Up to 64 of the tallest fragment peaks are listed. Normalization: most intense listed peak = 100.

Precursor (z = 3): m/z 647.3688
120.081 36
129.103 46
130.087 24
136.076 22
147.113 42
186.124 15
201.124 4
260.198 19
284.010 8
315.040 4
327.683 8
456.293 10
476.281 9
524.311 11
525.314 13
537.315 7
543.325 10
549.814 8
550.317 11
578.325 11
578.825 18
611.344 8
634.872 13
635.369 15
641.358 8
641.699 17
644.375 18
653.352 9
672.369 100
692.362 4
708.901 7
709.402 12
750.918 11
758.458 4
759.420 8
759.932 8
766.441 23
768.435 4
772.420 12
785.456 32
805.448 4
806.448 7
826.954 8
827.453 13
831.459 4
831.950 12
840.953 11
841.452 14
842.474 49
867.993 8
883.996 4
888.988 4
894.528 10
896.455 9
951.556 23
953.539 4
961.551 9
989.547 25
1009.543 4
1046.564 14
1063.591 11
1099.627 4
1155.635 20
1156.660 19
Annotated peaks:
| m/z | ion |
|---|---|
| 147.11 | y1 +K |
| 260.20 | y2 +I |
| 524.31 | y4 +TY |
| 653.35 | y5 +E |
| 766.44 | y6 +L |
| 894.53 | y7 +K |
| 951.56 | y8 +G |
| 476.28 | y8^2+ |
| 549.81 | y9^2+ +F |
| 1155.64 | y10 +G |
| 578.33 | y10^2+ |
| 634.87 | y11^2+ +I |
| 456.29 | b4 |
| 543.33 | b5 +S |
| 672.37 | b6 +E |
| 785.46 | b7 +I |
| 842.47 | b8 +G |
| 989.55 | b9 +F |
| 1046.56 | b10 +G |
| 644.38 | b12^2+ +KL |
| 708.90 | b13^2+ +E |
| 759.42 | b14^2+ +T |
| 840.95 | b15^2+ +Y |
| 129.10 | y1-H2O |
| 130.09 | y1-NH3 |
| 525.31 | b5-H2O |
| 327.68 | b6-H2O^2+ |
| 768.44 | b7-NH3 |
| 1156.66 | b11-H2O |
| 578.83 | b11-H2O^2+ |
| 635.37 | b12-H2O^2+ |
| 831.95 | b15-H2O^2+ |
| 888.99 | b16-NH3^2+ |
| 961.55 | a9 |
| 641.36 | prec-H2O^3+ |
| 641.70 | prec-NH3^3+ |
| 186.12 | internal GK |
| 201.12 | internal SL |
| 120.08 | Imm-F |
| 136.08 | Imm-Y |
| 550.32 | y9^2+ 13C |
| 841.45 | b15^2+ 13C |
Possible sequences:
  RVSLSEIGFGKLETYIK 99%
Calculated mass: 1939.0779 Da
Precursor mass error: +3.5 ppm
Explained intensity: 83%
Bonds covered: 13 of 16
Protein match: Cyclin-dependent kinase 16 (CDK16, Q00536)
Neutral mass: 1939.085 Da
Residues the ladder does not order: R1-L4

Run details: Species sampled: Homo sapiens. The enzyme used for digestion was trypsin. The data were collected using HCD fragmentation.